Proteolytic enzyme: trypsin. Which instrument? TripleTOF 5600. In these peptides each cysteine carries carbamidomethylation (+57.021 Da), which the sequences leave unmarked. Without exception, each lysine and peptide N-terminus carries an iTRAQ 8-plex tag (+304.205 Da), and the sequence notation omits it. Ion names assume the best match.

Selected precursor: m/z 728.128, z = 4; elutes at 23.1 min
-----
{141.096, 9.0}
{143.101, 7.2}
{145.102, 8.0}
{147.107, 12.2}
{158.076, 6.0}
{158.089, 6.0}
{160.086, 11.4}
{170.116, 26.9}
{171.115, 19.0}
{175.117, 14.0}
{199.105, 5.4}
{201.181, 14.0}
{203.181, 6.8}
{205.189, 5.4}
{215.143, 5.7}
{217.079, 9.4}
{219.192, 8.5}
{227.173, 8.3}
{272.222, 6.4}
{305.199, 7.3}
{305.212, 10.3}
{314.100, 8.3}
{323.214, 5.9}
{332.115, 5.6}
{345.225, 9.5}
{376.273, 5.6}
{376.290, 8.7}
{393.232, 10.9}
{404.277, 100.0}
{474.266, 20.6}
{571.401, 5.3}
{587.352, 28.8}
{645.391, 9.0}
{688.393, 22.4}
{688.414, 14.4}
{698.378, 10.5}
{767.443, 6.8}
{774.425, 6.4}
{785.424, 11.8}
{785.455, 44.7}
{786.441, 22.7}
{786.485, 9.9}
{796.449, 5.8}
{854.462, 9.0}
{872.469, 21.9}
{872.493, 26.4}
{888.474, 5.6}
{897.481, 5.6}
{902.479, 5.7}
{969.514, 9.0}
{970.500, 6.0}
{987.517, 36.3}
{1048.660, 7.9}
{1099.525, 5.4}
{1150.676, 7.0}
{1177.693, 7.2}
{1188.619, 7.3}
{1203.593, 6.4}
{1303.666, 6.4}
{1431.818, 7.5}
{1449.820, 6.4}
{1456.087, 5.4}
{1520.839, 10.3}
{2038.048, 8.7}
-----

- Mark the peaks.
  y1 = 175.117, tag ion = 305.212, y3 = 345.225, a1 = 376.290, y7²⁺ = 393.232, b1 = 404.277, y4 = 474.266, y5 = 587.352, PKD internal = 645.391, y6 = 688.393, y7-H2O = 767.443, y7 = 785.455, b10²⁺ = 796.449, y8-H2O = 854.462, y8 = 872.493, b12-H2O²⁺ = 888.474, b12²⁺ = 897.481, y9-H2O = 969.514, y9-NH3 = 970.500, y9 = 987.517, b4 = 1048.660, y10-NH3 = 1099.525, b5 = 1177.693, y11 = 1203.593, b8-H2O = 1431.818, b8 = 1449.820, b9 = 1520.839, b14 = 2038.048

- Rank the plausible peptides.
  VPKDEQGSAADSEDSPTIEAVR
Chance of being right: 99%
Alternatives: none found

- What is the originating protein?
  Delta-aminolevulinic acid dehydratase (Alad, P10518), residues 85 to 106.

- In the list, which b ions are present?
  b1, b4, b5, b8, b9, b10, b12 and b14.

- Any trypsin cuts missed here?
  It contains 1, located after K3.

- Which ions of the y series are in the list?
  y1, y3, y4, y5, y6, y7, y8, y9 and y11.